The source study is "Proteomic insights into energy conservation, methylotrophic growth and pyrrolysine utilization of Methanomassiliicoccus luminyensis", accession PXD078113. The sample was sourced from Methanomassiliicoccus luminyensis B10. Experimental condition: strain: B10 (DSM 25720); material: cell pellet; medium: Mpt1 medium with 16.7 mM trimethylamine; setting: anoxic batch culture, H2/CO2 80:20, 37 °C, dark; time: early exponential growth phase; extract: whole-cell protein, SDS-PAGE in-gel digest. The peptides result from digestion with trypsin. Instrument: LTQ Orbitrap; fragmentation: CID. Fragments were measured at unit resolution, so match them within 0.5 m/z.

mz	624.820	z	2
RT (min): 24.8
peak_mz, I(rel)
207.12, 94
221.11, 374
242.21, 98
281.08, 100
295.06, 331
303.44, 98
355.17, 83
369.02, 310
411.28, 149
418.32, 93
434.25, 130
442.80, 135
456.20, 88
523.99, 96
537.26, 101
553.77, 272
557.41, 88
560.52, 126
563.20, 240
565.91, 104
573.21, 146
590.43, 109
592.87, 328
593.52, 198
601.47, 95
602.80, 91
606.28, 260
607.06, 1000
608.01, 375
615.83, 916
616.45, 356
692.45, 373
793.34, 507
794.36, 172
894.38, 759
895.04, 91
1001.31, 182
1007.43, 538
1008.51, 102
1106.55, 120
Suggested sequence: AAVITTEEGETK
Confidence: secure
Elemental formula: C52H89N13O22 | Residues the ladder does not order: G9-K12
Peaks accounted for: 434.25 is y4 | 563.20 is y5 | 692.45 is y6 | 793.34 is y7 | 894.38 is y8 | 1007.43 is y9 | 1106.55 is y10 | 553.77 is y10^2+ | 242.21 is b3 | 355.17 is b4 | 456.20 is b5 | 557.41 is b6 | 615.83 is precursor-H2O^2+ | 794.36 is y7 isotope | 1008.51 is y9 isotope